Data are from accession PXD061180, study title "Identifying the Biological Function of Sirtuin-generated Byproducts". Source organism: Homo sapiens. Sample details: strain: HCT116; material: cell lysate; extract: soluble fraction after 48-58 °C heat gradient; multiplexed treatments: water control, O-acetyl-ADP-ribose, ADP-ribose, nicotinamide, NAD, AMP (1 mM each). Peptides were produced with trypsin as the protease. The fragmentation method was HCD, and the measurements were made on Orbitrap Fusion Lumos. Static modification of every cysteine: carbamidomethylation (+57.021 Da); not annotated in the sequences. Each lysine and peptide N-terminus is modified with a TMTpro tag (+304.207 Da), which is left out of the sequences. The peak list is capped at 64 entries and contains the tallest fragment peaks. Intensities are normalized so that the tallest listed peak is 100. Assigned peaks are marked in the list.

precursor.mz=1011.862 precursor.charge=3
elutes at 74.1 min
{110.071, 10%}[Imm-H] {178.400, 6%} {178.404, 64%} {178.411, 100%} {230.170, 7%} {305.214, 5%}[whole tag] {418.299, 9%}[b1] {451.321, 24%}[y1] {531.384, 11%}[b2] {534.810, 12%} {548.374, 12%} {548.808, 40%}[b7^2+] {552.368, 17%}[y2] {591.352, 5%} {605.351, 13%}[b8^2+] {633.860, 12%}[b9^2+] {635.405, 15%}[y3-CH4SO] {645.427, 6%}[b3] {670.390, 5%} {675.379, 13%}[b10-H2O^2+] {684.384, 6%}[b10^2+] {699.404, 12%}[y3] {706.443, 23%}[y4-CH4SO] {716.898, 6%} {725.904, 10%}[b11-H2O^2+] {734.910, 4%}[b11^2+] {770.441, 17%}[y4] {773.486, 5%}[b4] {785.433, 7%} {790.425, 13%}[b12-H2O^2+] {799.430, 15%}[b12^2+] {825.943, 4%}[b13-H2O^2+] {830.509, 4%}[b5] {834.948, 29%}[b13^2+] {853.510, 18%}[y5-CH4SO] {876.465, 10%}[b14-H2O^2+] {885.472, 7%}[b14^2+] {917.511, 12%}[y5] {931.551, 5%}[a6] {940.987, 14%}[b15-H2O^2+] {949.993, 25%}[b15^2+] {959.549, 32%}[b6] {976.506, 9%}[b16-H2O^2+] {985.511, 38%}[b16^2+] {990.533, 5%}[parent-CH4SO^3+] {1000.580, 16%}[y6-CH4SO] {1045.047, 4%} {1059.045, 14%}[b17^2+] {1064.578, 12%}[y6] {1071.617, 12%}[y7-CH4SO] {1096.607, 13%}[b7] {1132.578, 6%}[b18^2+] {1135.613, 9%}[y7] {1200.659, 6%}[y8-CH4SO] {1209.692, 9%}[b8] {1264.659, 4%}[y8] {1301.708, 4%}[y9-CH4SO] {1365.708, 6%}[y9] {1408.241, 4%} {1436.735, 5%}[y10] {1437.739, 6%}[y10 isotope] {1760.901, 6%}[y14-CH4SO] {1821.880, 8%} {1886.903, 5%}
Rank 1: LINQGEHLGTTEATEAFFAM(+15.99)TK (firm, 99%)
PTMs: oxidation on M20
Formula: C122[13C]14H215N29[15N]4O42S
Calculated monoisotopic mass: 3032.5774 Da
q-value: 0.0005
Species: Homo sapiens
Neutral mass: 3032.564 Da